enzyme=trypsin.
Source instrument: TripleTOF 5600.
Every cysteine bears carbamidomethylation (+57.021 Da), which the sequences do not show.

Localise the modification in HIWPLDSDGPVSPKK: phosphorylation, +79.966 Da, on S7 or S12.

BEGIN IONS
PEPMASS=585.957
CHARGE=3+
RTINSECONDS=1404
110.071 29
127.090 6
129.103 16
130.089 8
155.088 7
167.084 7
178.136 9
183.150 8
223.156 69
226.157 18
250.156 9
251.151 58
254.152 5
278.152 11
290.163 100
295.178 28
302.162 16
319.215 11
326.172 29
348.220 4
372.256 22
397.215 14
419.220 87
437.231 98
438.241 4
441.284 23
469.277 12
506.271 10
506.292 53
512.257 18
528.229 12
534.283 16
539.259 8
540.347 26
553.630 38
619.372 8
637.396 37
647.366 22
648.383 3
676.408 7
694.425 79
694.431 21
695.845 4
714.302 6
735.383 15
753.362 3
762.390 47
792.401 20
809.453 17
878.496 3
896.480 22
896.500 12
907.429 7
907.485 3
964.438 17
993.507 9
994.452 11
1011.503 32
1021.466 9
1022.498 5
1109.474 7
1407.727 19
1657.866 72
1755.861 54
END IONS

Compatible with y6 at 735.383, y7 at 792.401 and b8 at 964.438: S12. Not compatible: S7. The site is S12, and the peptide is written HIWPLDSDGPVS[+79.9663]PKK.

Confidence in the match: 0.90
What each peak is: [(110.07, "immonium H"), (129.10, "y1-H2O"), (223.16, "a2"), (226.16, "internal-PK"), (251.15, "b2"), (254.15, "internal-GPV"), (326.17, "internal-PLD"), (372.26, "y3"), (419.22, "b3-H2O"), (437.23, "b3"), (441.28, "y4-H3PO4"), (528.23, "internal-PLDSD"), (534.28, "b4"), (539.26, "y4"), (540.35, "y5-H3PO4"), (619.37, "a5"), (637.40, "y6-H3PO4"), (647.37, "b5"), (694.43, "y7-H3PO4"), (735.38, "y6"), (753.36, "y13^2+"), (762.39, "b6"), (792.40, "y7"), (809.45, "y8-H3PO4"), (896.48, "y9-H3PO4"), (907.43, "y8"), (964.44, "b8"), (994.45, "y9"), (1011.50, "y10-H3PO4"), (1021.47, "b9"), (1109.47, "y10"), (1407.73, "y13-H3PO4")]